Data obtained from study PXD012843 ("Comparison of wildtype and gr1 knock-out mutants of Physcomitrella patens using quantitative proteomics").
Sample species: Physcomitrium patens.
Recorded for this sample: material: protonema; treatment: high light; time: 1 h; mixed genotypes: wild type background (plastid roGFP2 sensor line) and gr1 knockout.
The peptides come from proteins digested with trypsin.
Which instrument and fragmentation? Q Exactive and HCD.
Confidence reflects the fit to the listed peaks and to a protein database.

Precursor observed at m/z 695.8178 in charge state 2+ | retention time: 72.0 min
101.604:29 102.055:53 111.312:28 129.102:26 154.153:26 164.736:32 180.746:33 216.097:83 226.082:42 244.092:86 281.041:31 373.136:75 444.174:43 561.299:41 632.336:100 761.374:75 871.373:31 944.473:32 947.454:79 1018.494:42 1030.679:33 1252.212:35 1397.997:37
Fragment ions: y6 at 561.299, y7 +A at 632.336, y8 +E at 761.374, y9 +W at 947.454, y10 +A at 1018.494, b2 +NE at 244.092, b3 +E at 373.136, b4 +A at 444.174, y1-H2O at 129.102, b2-H2O at 226.082, a2 at 216.097, imm(E) at 102.055
Match: NEEAWEAGNGVSK (0.99)
Chemical formula: C58H87N17O23 | Calculated monoisotopic mass: 1389.6161 Da | Mass error: +3.6 ppm | Matched intensity: 68% | Backbone bonds with an ion: 6 of 12 | Source protein: Sigma 54 modulation/S30EA ribosomal protein C-terminal domain-containing protein (LOC112295268, A0A2K1J211) | Location: 285-297 | Precursor neutral mass: 1389.621 Da | Stretches of unproven order: N1-E2, G8-K13